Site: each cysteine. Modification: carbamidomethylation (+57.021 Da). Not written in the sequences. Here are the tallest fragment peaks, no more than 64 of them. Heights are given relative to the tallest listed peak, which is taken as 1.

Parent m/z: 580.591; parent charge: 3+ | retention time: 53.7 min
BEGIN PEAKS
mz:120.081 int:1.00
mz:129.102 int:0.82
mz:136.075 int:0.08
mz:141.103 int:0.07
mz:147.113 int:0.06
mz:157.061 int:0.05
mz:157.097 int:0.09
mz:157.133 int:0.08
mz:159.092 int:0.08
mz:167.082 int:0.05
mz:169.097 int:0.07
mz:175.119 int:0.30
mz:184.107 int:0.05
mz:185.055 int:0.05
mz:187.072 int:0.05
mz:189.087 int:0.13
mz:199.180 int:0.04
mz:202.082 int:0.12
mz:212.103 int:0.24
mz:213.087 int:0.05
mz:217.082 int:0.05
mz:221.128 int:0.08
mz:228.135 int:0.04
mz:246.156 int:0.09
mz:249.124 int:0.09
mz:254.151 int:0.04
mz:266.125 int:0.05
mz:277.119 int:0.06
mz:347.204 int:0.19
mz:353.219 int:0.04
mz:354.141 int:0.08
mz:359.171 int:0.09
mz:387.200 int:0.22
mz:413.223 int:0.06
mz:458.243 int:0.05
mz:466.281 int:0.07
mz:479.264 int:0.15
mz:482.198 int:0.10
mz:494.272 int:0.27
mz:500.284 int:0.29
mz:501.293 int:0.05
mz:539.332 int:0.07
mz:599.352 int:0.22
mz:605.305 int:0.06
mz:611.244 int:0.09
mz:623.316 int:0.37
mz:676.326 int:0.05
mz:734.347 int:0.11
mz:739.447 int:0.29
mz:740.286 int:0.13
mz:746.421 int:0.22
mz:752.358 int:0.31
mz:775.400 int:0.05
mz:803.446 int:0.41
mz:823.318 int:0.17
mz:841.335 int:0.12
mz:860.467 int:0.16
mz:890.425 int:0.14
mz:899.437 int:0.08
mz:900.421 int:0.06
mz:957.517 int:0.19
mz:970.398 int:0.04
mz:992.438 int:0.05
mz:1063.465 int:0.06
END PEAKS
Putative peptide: SEHQEETFEEFTAR
Conf.: 0.99
Modified residues: none
Intensity explained: 43%
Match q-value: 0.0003
Measured neutral mass: 1738.751 Da
Residues whose order the peaks leave open: S1-E2
Peak identities: y1 at 175.119; y2 at 246.156; y3 at 347.204; y4 at 494.272; y5 at 623.316; y6 at 752.358; b2 at 217.082; b3 at 354.141; b4 at 482.198; b5 at 611.244; b6 at 740.286; b7 at 841.335; y5-H2O at 605.305; y6-H2O at 734.347; b7-H2O at 823.318; b8-H2O at 970.398; a2 at 189.087; internal TF-CO at 221.128; internal TF at 249.124; internal HQ at 266.125; internal FE at 277.119; imm. F at 120.081

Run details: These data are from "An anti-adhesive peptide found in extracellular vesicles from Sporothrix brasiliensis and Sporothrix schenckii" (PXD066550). The sample material stems from Sporothrix sp. Cleavage enzyme: trypsin. Acquisition: HCD on Orbitrap Exploris 480.